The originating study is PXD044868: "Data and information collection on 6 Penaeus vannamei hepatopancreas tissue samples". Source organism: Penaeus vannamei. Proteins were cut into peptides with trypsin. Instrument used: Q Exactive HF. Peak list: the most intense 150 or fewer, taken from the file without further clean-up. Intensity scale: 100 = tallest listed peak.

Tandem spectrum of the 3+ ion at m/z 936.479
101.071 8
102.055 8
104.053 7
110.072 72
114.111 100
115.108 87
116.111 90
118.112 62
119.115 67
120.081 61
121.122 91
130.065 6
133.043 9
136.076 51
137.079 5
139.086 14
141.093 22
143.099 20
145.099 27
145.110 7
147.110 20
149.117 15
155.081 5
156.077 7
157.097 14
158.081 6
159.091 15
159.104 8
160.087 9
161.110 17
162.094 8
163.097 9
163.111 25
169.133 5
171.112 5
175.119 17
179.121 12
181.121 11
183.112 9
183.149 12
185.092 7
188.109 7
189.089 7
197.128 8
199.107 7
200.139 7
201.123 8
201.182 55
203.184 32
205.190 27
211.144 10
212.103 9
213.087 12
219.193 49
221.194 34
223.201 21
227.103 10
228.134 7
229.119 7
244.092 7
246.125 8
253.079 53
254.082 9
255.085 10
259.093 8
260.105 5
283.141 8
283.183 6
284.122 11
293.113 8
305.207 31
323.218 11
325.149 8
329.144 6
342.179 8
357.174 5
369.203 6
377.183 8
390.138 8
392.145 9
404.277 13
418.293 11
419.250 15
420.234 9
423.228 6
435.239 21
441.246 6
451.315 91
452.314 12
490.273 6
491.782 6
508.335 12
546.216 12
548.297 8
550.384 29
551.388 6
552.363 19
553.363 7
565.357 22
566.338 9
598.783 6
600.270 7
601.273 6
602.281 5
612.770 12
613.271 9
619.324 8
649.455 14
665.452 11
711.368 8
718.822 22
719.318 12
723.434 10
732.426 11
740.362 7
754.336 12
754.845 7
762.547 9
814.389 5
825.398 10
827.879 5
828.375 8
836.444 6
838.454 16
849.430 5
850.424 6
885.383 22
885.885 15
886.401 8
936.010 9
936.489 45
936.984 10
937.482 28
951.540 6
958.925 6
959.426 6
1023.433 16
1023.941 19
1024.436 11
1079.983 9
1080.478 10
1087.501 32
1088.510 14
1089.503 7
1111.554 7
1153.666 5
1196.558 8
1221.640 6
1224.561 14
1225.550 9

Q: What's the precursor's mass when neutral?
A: 2806.415 Da, the result of (m/z minus 1.00728) times 3.

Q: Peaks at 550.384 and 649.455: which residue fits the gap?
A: A gap of 99.071 fits valine (V), residue mass 99.068.

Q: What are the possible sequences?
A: {"(itraq8)-NEYNFDHPDAFDFELVVK(itraq8)": 0.99}

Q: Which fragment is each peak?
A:
tag reporter 114.111
tag reporter 121.122
y1 451.315
tag reporter 116.111
tag reporter 115.108
imm H 110.072
tag reporter 119.115
tag reporter 118.112
imm Y 136.076
b6 1087.501
y2 550.384
b9(2+) 718.822
b12(2+) 885.383
b14(2+) M+1 1023.941
b14(2+) 1023.433
b1 419.250
b12(2+) M+1 885.885
y3 649.455
b7 1224.561
b6 M+1 1088.510
b7(2+) 612.770
y1 M+1 452.314
b9(2+) M+1 719.318
internal PDAFD 546.216
b10(2+) 754.336
internal PDA 284.122
b14(2+) M+2 1024.436
b15(2+) M+1 1080.478
b4 825.398
b15(2+) 1079.983
b7(2+) M+1 613.271
y4 762.547
internal DFE 392.145
b11(2+) M+1 828.375
imm E 102.055
a7 1196.558
b2 548.297
b3 711.368
y2 M+1 551.388
b13(2+) M+1 959.426
b13(2+) 958.925
y7 1153.666
imm Y M+1 137.079
b11(2+) 827.879

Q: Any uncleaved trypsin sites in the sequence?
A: There are none.

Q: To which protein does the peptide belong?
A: Uridine kinase (C7M84_004802, A0A3R7MHE0), residues 165 to 182.

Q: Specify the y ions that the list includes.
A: y1, y2, y3, y4 and y7.